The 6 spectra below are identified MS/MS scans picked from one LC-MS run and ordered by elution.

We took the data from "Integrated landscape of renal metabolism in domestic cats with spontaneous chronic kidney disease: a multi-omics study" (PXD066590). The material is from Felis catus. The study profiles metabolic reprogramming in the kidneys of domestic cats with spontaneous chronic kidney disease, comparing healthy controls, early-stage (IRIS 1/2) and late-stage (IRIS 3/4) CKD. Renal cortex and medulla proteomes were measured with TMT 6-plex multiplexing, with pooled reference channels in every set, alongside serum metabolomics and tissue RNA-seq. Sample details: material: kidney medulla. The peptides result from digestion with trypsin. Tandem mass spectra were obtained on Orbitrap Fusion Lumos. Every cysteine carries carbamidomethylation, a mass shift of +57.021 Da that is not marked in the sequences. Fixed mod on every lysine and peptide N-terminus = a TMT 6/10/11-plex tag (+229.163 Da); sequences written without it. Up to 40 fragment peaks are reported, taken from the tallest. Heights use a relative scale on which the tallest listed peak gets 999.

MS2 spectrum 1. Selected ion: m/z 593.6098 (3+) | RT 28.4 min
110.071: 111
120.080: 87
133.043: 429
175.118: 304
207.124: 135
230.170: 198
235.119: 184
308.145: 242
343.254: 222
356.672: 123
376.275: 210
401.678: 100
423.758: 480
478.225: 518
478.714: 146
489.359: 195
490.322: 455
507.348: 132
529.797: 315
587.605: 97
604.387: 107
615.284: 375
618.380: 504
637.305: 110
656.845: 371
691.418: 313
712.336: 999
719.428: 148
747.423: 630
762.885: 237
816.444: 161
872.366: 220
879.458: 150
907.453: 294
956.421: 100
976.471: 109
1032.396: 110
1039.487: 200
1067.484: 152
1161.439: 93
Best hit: LFQECCPHSTDR
Confidence: secure
Modified residues: only the fixed ones; Bonds covered: 9 of 11; Organism: Felis catus
Fragment assignments:
110.071,H immonium
120.080,F immonium
133.043,C(cam) immonium
175.118,y1
207.124,PH-CO internal
230.170,cleaved tag
235.119,PH internal
308.145,y5^2
343.254,b1
356.672,y6^2
478.225,y4
490.322,b2
587.605,prec-H2O^3
615.284,y5
618.380,b3
712.336,y6
719.428,a4
747.423,b4
872.366,y7
879.458,a5
907.453,b5
1032.396,y8
1039.487,a6
1067.484,b6
1161.439,y9

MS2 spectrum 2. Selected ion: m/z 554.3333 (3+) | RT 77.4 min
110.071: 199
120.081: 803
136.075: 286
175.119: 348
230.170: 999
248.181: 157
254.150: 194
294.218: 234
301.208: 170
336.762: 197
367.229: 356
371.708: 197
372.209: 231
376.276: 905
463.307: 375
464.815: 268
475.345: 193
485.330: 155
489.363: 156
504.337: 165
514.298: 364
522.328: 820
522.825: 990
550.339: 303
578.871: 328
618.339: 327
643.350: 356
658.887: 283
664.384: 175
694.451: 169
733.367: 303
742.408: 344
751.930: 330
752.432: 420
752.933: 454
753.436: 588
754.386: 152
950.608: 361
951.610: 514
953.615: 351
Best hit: KILDDICVAR
Confidence: secure
Modified residues: only the fixed ones; Bonds covered: 6 of 9; Organism: Felis catus
Fragment assignments:
175.119,y1
230.170,cleaved tag
294.218,b1^2
464.815,b4^2
522.328,b5^2
522.825,b5^2 iso1
578.871,b6^2
618.339,y5
658.887,b7^2
733.367,y6

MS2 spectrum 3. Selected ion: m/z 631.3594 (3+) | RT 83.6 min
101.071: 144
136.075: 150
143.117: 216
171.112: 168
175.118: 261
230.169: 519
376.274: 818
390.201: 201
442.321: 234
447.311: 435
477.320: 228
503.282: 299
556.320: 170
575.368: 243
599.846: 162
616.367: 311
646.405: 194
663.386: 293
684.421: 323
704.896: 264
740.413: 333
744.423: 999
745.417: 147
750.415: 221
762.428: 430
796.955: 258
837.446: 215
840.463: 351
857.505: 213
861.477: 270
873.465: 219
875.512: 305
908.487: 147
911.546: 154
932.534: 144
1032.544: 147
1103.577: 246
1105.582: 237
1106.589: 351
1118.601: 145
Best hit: LFSQGIGGEQAQAK
Confidence: secure
Modified residues: only the fixed ones; Bonds covered: 8 of 13; Organism: Felis catus
Fragment assignments:
101.071,Q immonium
230.169,cleaved tag
376.274,y1
447.311,y2
575.368,y3
646.405,y4
744.423,b5-H2O
762.428,b5
857.505,b6-H2O
875.512,b6
932.534,b7
1118.601,b9
Probable co-eluting peptide: CLLQIQASSGETK, 3+, precursor 631.69. Ions: y2 477.320, b2 503.282, b3 616.367, y4 663.386, y5 750.415, y6 837.446, y7 908.487

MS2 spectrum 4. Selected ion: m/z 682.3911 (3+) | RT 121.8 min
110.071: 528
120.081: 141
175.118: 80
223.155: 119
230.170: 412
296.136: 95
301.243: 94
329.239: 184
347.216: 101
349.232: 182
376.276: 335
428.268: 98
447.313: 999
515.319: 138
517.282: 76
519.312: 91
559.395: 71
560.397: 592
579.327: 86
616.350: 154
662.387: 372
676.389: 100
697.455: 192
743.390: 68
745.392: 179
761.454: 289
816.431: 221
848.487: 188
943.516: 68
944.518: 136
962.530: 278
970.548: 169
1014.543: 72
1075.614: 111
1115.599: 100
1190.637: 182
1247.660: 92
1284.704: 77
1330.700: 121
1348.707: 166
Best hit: VWFVSNIDGTHIAK
Confidence: secure
Modified residues: only the fixed ones; Bonds covered: 13 of 13; Organism: Felis catus
Fragment assignments:
110.071,H immonium
120.081,F immonium
230.170,cleaved tag
296.136,GTH internal
301.243,a1
329.239,b1
349.232,y4^2
376.276,y1
428.268,y6^2
447.313,y2
515.319,b2
560.397,y3
662.387,b3
676.389,prec-H2O^3
697.455,y4
743.390,b11^2
761.454,b4
848.487,b5
944.518,b6-H2O
962.530,b6
970.548,y7
1075.614,b7
1190.637,b8
1247.660,b9
1284.704,y10
1330.700,b10-H2O
1348.707,b10

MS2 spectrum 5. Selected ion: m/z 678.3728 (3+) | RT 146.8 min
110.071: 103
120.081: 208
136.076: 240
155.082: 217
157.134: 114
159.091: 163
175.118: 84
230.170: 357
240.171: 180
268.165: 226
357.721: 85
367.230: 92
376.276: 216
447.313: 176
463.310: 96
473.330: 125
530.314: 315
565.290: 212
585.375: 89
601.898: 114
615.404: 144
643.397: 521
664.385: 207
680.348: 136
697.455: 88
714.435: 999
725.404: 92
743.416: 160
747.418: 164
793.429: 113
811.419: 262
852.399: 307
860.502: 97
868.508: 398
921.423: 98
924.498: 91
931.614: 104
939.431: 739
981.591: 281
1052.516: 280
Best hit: VNSLAPGLISGTEGFWR
Confidence: secure
Modified residues: only the fixed ones; Bonds covered: 9 of 16; Organism: Felis catus
Fragment assignments:
120.081,F immonium
155.082,PG internal
159.091,W immonium
175.118,y1
230.170,cleaved tag
268.165,PGL internal
530.314,b3
565.290,y4
615.404,a4
643.397,b4
714.435,b5
852.399,y7
868.508,b7
921.423,y8-H2O
939.431,y8
981.591,b8
1052.516,y9

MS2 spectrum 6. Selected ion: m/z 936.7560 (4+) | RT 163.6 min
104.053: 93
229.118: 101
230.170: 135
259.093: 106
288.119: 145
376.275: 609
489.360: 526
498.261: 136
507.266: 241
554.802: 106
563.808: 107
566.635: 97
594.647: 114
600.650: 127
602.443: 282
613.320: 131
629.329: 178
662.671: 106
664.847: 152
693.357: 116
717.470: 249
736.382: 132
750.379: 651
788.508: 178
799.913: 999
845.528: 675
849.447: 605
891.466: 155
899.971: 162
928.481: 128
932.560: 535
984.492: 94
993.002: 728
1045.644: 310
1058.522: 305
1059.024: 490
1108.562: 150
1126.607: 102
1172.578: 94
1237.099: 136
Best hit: ATFPEHTIMAGNVVTGEMVEELILSGADIIK
Confidence: secure
Modified residues: only the fixed ones; Bonds covered: 22 of 30; Organism: Felis catus
Fragment assignments:
104.053,M immonium
229.118,VE internal
230.170,cleaved tag
259.093,EE internal
288.119,TGE internal
376.275,y1
489.360,y2
498.261,b7-H2O^2
507.266,b7^2
554.802,b8-H2O^2
563.808,b8^2
602.443,y3
629.329,b9^2
664.847,b10^2
693.357,b11^2
717.470,y4
750.379,b12^2
788.508,y5
799.913,b13^2
845.528,y6
849.447,b14^2
891.466,b15-NH3^2
899.971,b15^2
928.481,b16^2
932.560,y7
984.492,b17-NH3^2
993.002,b17^2
1045.644,y8
1058.522,b18^2
1059.024,b18^2 iso1
1126.607,b8
1172.578,b20^2
1237.099,b21^2